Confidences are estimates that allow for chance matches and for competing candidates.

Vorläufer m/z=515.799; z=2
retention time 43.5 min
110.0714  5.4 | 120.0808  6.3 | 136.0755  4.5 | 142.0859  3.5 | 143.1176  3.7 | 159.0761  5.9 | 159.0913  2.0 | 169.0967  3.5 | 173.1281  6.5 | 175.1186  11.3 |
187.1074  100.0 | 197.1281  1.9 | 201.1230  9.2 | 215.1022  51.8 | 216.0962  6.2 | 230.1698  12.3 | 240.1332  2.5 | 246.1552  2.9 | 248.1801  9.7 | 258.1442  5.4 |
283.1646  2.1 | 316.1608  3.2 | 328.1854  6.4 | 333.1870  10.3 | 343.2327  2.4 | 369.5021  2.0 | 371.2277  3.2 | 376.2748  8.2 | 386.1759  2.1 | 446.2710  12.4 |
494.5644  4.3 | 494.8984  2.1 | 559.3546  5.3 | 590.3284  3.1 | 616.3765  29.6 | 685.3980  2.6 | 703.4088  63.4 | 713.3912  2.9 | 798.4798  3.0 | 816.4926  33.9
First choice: DVLSGLLSAR [near certain]
PTMs: none; Chemical formula: C44H79N13O15; Monoisotopic mass: 1029.5819 Da; Matched intensity: 81%; Bond coverage: 8 of 9; Protein match: Bacteriocin (DQK91_03030, A0A6P1ZMJ8); Taxon: Oceanidesulfovibrio marinus; Stretches of unproven order: D1-V2
Matched peaks: 187.11 a_2, 703.41 y_7, 215.10 b_2, 816.49 y_8, 616.38 y_6, 446.27 y_4, 175.12 y_1, 333.19 y_3, 201.12 int LS, 173.13 int LS-CO, 328.19 b_3, 159.08 int SA, 258.14 int LSG, 559.35 y_5, 371.23 int LSGL, 316.16 y_3-NH3, 798.48 y_8-H2O, 246.16 y_2, 685.40 y_7-H2O, 240.13 int LSG-H2O

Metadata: The sample originates from Oceanidesulfovibrio marinus. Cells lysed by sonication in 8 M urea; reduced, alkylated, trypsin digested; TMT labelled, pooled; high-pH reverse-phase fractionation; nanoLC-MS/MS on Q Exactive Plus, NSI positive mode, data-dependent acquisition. Recorded for this sample: run type: fraction series; strain: CS1; material: cells. The digesting enzyme was trypsin. Mass spectrometer: Q Exactive Plus. Fragmentation method: HCD.